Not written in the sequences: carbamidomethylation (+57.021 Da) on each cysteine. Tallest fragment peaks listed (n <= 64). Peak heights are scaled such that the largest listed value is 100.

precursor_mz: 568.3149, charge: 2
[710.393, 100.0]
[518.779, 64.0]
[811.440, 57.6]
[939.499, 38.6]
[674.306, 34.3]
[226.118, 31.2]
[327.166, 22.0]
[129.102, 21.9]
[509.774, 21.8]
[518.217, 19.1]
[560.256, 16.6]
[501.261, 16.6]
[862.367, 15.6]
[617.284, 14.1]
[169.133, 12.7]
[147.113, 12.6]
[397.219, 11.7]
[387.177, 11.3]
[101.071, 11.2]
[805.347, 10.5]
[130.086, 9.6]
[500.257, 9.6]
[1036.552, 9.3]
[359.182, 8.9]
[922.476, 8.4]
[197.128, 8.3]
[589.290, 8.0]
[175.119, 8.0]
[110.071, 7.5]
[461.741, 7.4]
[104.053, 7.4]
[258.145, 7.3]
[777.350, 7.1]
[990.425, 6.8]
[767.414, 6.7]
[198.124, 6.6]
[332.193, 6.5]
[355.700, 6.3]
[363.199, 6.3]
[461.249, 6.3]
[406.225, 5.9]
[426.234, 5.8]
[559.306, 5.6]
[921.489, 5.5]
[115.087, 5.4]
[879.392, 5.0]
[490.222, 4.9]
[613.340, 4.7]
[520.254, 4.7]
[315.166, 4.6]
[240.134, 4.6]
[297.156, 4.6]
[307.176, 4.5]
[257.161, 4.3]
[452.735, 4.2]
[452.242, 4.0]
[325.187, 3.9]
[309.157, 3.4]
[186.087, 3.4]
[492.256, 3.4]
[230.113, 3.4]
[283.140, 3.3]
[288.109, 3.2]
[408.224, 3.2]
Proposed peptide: VPQTPLHTSR (0.99)
Formula: C49H82N16O15
Backbone bonds with an ion: 8 of 9
Source protein: MAP kinase-activated protein kinase 2 (MAPKAPK2, P49137)
Position in protein: 331-340
Organism: Homo sapiens
Order not shown by the fragments: T8-S9
Labelled peaks: 101.07 -> immonium Q | 110.07 -> immonium H | 169.13 -> a2+ | 175.12 -> y1+ | 197.13 -> b2+ | 198.12 -> internal-PQ-CO | 226.12 -> internal-PQ | 230.11 -> internal-QT | 307.18 -> y5++ | 309.16 -> internal-PQT-H2O | 325.19 -> b3+ | 327.17 -> internal-PQT | 355.70 -> y6++ | 363.20 -> y3+ | 397.22 -> y7-H2O++ | 406.23 -> y7++ | 408.22 -> b4-H2O+ | 426.23 -> b4+ | 461.25 -> y8-H2O++ | 461.74 -> y8-NH3++ | 500.26 -> y4+ | 509.77 -> y9-H2O++ | 518.78 -> y9++ | 559.31 -> parent-H2O++ | 613.34 -> y5+ | 710.39 -> y6+ | 811.44 -> y7+ | 921.49 -> y8-H2O+ | 922.48 -> y8-NH3+ | 939.50 -> y8+ | 1036.55 -> y9+

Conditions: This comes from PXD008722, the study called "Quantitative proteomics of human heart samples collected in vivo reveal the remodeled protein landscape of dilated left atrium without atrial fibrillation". Sample source (organism): Homo sapiens. Deep label-free proteomics of cardiac biopsies taken during mitral valve surgery from patients with mitral valve regurgitation and dilated left atrium but no atrial fibrillation, comparing right atrium, left atrium and left ventricle. These runs cover only right atrial biopsies from three individuals, each pre-fractionated into 12 high-pH fractions. Sample conditions: material: right atrium biopsy; clinical group: mitral valve regurgitation; fraction: 10. Protease used: trypsin. The fragmentation method was HCD, and the measurements were made on Q Exactive.